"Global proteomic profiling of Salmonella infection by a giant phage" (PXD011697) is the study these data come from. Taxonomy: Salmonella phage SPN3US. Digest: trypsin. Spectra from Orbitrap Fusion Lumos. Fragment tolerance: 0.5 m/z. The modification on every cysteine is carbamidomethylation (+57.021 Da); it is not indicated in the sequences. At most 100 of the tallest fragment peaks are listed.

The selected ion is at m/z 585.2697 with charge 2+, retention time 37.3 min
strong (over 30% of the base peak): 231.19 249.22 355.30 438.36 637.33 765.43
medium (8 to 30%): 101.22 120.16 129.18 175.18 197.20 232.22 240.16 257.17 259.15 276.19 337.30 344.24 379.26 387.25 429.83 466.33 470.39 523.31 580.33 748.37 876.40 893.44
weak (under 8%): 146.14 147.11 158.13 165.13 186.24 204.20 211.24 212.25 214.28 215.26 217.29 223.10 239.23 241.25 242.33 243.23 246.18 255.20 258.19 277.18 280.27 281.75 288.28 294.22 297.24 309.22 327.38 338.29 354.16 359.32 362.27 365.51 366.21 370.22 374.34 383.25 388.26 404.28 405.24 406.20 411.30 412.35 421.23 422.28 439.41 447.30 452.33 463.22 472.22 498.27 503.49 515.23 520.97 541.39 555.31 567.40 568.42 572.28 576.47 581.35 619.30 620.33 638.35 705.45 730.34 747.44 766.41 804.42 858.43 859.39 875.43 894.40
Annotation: y1 +R (175.18); y2 +G (232.22); y3 +F (379.26); y4 +S (466.33); y5 +G (523.31); y6 +G (580.33); y7 +G (637.33); y8 +Q (765.43); y9 +Q (893.44); y9++ (447.30); b2 +EF (277.18); b3 +Q (405.24); y3-NH3 (362.27); y7-NH3 (620.33); y8-H2O (747.44); y8-NH3 (748.37); y9-NH3 (876.40); y9-H2O++ (438.36); b2-H2O (259.15); b3-H2O (387.25); b4-H2O (515.23); b5-H2O (572.28); a2 (249.22); Imm-F (120.16); b3 isotope (406.20); y6 isotope (581.35); y7 isotope (638.35); y8 isotope (766.41); y9 isotope (894.40)
Proposed peptide: EFQQGGGSFGR
Confidence in the match: 99%
Modifications: none; Monoisotopic mass: 1168.5261 Da; Error: -1.1 ppm; Bonds covered: 9 of 10; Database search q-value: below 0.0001; Measured neutral mass: 1168.525 Da